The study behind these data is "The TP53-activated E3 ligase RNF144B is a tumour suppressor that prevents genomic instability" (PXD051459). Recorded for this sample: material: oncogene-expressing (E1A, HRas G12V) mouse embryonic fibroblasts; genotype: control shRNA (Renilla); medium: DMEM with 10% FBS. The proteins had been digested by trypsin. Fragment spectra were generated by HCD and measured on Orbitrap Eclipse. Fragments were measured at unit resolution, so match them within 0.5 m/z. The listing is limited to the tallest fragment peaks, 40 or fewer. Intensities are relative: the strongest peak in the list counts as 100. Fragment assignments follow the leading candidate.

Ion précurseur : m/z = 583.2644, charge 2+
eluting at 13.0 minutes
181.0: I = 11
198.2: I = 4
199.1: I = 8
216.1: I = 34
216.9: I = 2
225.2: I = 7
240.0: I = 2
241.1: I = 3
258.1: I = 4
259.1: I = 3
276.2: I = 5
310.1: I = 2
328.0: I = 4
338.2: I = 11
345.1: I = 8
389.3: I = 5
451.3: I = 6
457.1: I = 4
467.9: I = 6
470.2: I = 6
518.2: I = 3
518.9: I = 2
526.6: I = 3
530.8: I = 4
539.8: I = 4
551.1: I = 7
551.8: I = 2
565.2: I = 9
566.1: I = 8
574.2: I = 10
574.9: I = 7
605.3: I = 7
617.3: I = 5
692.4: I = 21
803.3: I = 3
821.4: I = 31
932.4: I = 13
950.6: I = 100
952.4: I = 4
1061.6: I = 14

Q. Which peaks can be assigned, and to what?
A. 276.2 -> y_2, 389.3 -> y_3, 518.2 -> y_4, 605.3 -> y_5, 692.4 -> y_6, 821.4 -> y_7, 950.6 -> y_8, 539.8 -> y_9^2, 216.1 -> b_2, 345.1 -> b_3, 803.3 -> y_7-H2O, 932.4 -> y_8-H2O, 1061.6 -> y_9-NH3, 530.8 -> y_9-H2O^2, 198.2 -> b_2-H2O, 199.1 -> b_2-NH3, 457.1 -> b_4-NH3, 574.2 -> precursor-H2O^2

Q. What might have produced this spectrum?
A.
  SQEESSELEK | secure

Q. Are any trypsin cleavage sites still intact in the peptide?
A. No site was missed.

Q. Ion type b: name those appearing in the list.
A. b2 and b3.

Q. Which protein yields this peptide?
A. Centromere protein H (Cenph, Q9QYM8), residues 137 to 146.

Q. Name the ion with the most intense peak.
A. The signal at m/z 950.6 is annotated y_8: the last 8 residues (EESSELEK), charge 1+.